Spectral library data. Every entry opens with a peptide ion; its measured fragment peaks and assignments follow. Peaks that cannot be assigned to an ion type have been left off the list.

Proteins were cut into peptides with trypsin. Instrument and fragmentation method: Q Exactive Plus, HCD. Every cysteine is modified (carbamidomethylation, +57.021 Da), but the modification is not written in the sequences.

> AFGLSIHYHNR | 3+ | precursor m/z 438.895
- 726.34(10) [y5]
- 589.28(14) [y4]
- 463.73(4) [y7 2+]
- 426.22(5) [y3]
- 363.68(4) [y5 2+]
- 301.13(4) [internal HY]
- 289.16(4) [y2]
- 258.14(11) [internal GLS]
- 251.15(3) [internal IH]
- 240.14(3) [internal GLS-H2O]
- 201.12(4) [internal LS]
- 191.12(31) [a2]
- 175.12(21) [y1]
- 173.13(18) [internal LS-CO]
- 136.08(13) [imm. Y]
- 120.08(100) [imm. F]
- 110.07(54) [imm. H]
Confidence in the match: 99%